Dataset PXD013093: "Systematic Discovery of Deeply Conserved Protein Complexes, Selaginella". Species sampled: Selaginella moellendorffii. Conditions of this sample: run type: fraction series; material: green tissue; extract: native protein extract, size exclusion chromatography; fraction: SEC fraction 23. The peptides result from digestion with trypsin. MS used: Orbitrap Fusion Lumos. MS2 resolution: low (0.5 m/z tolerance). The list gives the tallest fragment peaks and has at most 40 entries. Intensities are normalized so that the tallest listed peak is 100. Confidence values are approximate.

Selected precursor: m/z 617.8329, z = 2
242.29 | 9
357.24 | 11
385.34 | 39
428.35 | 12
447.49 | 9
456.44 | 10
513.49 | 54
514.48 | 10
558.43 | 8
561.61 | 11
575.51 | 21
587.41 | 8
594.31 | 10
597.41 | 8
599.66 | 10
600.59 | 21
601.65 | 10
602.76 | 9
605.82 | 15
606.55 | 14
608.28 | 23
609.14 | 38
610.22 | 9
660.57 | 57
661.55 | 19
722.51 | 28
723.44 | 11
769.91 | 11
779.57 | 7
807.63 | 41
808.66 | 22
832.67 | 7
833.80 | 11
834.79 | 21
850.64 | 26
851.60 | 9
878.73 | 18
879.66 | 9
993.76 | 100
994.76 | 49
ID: LQDAFFGAPIR (0.99)
Theoretical neutral mass: 1233.6506 Da; Intensity explained: 77%; Measured neutral mass: 1233.651 Da
Marked peaks:
242.29 | 9 = b2
357.24 | 11 = b3
385.34 | 39 = y3
428.35 | 12 = b4
447.49 | 9 = ?
456.44 | 10 = y4
513.49 | 54 = y5
514.48 | 10 = y5 iso1
558.43 | 8 = b5-NH3
561.61 | 11 = y10²⁺
575.51 | 21 = b5
587.41 | 8 = ?
594.31 | 10 = ?
597.41 | 8 = ?
599.66 | 10 = ?
600.59 | 21 = ?
601.65 | 10 = ?
602.76 | 9 = ?
605.82 | 15 = ?
606.55 | 14 = ?
608.28 | 23 = ?
609.14 | 38 = p-H2O²⁺
610.22 | 9 = ?
660.57 | 57 = y6
661.55 | 19 = y6 iso1
722.51 | 28 = b6
723.44 | 11 = b6 iso1
769.91 | 11 = ?
779.57 | 7 = b7
807.63 | 41 = y7
808.66 | 22 = y7 iso1
832.67 | 7 = b8-H2O
833.80 | 11 = ?
834.79 | 21 = ?
850.64 | 26 = b8
851.60 | 9 = b8 iso1
878.73 | 18 = y8
879.66 | 9 = y8 iso1
993.76 | 100 = y9
994.76 | 49 = y9 iso1